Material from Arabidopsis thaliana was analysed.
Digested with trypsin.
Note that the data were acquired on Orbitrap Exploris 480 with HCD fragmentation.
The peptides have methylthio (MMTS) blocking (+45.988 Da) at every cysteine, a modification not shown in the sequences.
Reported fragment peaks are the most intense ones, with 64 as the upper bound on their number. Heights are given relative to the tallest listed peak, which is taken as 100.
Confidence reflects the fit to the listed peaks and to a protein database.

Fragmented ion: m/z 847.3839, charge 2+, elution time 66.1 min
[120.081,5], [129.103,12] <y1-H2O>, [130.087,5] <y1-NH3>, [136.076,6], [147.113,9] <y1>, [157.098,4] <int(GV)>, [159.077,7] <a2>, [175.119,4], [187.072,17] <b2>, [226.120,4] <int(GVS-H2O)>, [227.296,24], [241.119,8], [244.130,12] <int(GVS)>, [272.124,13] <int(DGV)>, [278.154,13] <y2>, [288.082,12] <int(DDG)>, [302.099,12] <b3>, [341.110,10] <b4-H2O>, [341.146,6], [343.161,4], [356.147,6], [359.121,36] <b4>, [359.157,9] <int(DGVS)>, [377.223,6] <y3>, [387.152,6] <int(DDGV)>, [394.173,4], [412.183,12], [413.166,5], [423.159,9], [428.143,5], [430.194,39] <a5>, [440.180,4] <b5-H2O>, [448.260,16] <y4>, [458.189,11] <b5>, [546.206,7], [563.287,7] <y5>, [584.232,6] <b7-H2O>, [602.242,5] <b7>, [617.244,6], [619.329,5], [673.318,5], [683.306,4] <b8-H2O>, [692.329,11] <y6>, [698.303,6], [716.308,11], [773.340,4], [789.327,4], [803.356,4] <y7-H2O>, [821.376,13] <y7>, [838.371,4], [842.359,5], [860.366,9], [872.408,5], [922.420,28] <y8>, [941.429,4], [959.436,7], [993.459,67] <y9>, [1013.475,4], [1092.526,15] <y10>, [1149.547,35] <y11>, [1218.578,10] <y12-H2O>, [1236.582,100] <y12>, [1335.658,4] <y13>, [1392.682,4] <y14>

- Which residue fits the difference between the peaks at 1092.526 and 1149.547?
  The spacing of 57.021 matches glycine (G), whose residue mass is 57.021.

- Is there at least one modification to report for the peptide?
  None.

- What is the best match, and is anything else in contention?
  ADDGVSGVATEEDAVMK
Chance of being right: 0.99

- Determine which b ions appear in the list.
  b2, b3, b4, b5 and b7.

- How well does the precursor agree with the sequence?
  m/z calculated: 847.3829. Resulting error: +1.2 ppm.

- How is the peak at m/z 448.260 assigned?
  At m/z 448.260: y4, corresponding to the last 4 residues (AVMK), charge 1+.

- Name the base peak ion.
  What appears at m/z 1236.582 is y12, namely the last 12 residues (SGVATEEDAVMK), charge 1+.